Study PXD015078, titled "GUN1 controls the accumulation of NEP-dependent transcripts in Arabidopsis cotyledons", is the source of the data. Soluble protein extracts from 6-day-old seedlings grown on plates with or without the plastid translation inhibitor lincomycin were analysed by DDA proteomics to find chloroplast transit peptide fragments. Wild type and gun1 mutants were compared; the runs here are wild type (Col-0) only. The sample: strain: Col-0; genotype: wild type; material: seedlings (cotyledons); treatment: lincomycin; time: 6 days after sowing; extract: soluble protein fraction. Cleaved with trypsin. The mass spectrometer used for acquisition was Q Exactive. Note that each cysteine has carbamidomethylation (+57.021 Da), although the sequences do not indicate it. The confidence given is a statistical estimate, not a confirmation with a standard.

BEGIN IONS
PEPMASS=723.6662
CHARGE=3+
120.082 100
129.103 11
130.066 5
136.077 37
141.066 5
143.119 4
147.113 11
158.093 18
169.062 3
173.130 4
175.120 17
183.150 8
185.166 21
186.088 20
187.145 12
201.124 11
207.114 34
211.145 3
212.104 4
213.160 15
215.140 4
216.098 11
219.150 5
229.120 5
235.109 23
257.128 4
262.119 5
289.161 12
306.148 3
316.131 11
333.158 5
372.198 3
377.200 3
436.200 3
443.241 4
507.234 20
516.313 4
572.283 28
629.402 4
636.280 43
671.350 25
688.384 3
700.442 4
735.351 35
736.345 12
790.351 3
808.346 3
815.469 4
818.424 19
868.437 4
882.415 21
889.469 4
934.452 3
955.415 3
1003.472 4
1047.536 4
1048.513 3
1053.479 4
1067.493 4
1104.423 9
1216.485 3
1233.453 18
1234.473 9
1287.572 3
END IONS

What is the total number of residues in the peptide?
Peptide length = 19 residues.

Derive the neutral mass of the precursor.
2167.977 Da, where the mass equals 3 times (m/z − 1.00728).

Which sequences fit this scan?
{"AYADGTQTFFNAFVEAM[Oxidation]NR": "firm, 99%"}

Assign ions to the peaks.
imm(F) 120.082, imm(Y) 136.077, y1-17 158.093, y1 175.120, int NA 186.088, int VE-28 201.124, a2 207.114, int VE 229.120, b2 235.109, int FN 262.119, y2 289.161, b3 306.148, int FNA 333.158, y3-64 372.198, y3 436.200, y4-64 443.241, y4 507.234, y5-64 572.283, y5 636.280, y6-64 671.350, y6 735.351, b8-18 790.351, b8 808.346, y7-64 818.424, y7 882.415, b9 955.415, y9 1067.493, b12 1287.572

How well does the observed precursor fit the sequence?
The computed m/z is 723.6617; the error is therefore +6.2 ppm.